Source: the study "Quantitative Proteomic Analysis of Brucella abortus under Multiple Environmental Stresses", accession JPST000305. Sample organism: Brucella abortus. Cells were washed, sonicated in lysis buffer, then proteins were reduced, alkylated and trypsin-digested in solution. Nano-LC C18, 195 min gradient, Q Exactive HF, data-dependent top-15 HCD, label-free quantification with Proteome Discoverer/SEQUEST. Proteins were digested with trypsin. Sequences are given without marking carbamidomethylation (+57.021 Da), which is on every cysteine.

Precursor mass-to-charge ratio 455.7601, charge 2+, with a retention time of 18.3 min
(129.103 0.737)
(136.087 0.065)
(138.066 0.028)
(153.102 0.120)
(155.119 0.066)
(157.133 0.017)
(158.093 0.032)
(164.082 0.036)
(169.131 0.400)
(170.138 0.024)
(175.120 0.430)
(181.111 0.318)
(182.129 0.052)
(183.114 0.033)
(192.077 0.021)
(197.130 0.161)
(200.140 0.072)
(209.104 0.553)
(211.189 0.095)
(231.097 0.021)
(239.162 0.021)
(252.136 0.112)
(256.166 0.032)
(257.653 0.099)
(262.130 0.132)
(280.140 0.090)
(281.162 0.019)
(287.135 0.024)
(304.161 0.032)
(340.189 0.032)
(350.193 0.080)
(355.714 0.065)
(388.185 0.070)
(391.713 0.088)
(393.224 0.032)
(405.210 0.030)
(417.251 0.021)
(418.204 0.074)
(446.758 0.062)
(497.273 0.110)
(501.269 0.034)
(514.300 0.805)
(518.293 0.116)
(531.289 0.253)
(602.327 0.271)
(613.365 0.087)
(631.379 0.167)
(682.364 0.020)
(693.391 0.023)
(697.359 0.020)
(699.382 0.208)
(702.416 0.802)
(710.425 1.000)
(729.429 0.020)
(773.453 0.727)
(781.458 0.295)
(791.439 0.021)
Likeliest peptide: HAAILTER
ID confidence: very high
Monoisotopic mass: 909.5032 Da | Intensity explained: 40% | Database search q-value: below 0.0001 | Taxon: Brucella abortus | Neutral mass: 909.506 Da | Residues the ladder does not order: none
Marked peaks: 158.093 (y1-NH3); 175.120 (y1); 181.111 (a2); 209.104 (b2); 256.166 (int AAI); 262.130 (b3-H2O); 280.140 (b3); 287.135 (y2-NH3); 304.161 (y2); 388.185 (y3-NH3); 393.224 (b4); 405.210 (y3); 446.758 (p-H2O 2+); 501.269 (y4-NH3); 518.293 (y4); 613.365 (y5-H2O); 631.379 (y5); 702.416 (y6); 773.453 (y7)